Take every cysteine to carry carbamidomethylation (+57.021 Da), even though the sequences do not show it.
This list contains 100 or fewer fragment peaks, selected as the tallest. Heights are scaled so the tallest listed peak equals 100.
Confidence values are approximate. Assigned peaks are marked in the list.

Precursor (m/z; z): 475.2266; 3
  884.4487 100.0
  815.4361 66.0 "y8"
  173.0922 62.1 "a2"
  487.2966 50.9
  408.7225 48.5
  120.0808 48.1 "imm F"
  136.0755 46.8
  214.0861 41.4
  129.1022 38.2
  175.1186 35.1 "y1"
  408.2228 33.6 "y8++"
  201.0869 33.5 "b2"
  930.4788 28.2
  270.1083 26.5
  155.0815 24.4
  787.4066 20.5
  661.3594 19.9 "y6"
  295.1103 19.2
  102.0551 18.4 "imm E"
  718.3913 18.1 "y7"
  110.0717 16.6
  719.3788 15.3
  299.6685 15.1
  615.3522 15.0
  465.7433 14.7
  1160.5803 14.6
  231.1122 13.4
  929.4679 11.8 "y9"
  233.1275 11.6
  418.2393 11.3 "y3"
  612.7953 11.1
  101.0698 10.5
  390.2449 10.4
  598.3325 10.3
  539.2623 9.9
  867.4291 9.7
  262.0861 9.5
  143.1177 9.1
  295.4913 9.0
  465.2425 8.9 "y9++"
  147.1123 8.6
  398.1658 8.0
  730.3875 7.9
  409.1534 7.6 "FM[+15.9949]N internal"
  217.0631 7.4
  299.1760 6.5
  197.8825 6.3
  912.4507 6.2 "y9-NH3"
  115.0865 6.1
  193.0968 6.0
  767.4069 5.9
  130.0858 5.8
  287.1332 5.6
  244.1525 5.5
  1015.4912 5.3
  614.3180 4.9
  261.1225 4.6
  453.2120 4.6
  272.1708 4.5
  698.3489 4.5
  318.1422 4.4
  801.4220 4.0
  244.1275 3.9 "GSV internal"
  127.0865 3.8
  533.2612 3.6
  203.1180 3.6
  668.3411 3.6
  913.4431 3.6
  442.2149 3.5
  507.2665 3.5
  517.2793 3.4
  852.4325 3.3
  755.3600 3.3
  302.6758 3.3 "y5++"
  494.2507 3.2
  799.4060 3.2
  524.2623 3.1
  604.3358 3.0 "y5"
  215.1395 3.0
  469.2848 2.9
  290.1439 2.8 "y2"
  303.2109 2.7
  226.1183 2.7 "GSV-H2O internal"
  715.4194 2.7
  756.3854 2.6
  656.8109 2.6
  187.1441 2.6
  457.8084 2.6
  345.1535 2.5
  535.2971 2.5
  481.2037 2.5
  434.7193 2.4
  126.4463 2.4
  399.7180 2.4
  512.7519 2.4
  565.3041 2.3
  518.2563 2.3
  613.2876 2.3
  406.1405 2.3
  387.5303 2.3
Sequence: AEFM[+15.9949]NPGGSVKDR - very strong
Chemical formula: C59H94N18O21S
Calculated monoisotopic mass: 1422.6562 Da
Precursor mass error: +1.3 ppm
Bonds covered: 9 of 12
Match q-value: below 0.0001

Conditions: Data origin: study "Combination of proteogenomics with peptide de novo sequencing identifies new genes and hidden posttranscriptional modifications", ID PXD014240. Sample source (organism): Sordaria macrospora. The sample: strain: R19027 (wild type); genotype: wild type; genome: PRJNA391581; material: mycelium; time: 7 days; medium: BMM liquid medium; method: trypsin digestion, pH 8. Proteins were proteolysed with trypsin.